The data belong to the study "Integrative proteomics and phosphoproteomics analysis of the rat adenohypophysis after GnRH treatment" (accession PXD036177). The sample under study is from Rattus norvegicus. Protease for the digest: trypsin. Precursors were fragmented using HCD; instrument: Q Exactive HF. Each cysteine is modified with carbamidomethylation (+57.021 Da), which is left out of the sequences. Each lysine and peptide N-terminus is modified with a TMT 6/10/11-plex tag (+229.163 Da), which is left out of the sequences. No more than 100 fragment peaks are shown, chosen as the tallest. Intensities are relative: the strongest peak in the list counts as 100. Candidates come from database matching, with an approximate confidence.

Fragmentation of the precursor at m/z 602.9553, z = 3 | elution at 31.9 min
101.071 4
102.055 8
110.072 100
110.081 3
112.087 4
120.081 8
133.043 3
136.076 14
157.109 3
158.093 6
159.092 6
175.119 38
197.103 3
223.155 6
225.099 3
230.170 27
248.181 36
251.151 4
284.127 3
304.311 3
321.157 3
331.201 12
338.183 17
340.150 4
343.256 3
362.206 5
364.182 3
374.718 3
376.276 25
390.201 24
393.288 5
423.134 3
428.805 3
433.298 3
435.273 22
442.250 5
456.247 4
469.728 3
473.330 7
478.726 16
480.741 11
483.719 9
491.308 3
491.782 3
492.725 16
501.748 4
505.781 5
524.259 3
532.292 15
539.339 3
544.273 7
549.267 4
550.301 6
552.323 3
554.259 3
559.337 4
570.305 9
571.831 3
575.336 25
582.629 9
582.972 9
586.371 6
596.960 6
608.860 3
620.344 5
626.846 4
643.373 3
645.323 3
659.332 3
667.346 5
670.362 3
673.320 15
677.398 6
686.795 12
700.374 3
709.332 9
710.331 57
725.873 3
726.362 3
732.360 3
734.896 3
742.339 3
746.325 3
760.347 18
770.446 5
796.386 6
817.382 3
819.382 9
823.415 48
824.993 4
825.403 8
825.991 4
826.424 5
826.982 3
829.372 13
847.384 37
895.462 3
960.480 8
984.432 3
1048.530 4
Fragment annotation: y1 (175.12); y3 (435.27); y4 (550.30); y5 (710.33); y6 (823.42); y7 (960.48); y7++ (480.74); y8++ (524.26); y12++ (709.33); b1 (390.20); b3 (544.27); b4 (673.32); b5 (760.35); b6 (847.38); b7++ (492.73); b8++ (549.27); b10++ (686.80); y1-H2O (157.11); y1-NH3 (158.09); y4-H2O (532.29); b5-H2O (742.34); b6-H2O (829.37); b7-H2O++ (483.72); a1 (362.21); a4 (645.32); a5 (732.36); internal-SH-CO (197.10); internal-HI-CO (223.16); internal-SH (225.10); internal-HI (251.15); internal-PGE (284.13); internal-SHI (338.18); internal-CDF (423.13); immonium E (102.06); immonium H (110.07); immonium R-NH3 (112.09); immonium F (120.08); immonium C(cam) (133.04); cleaved tag (230.17)
Likeliest peptide: CPGESSHICDFIR, high, 99%
Mods: only the fixed ones
Intensity explained: 62%
Bonds covered: 10 of 12
Source protein: Palmitoyl-protein thioesterase 1 (Ppt1, P45479)
Taxon: Rattus norvegicus
Residues the ladder does not order: P2-G3, F11-I12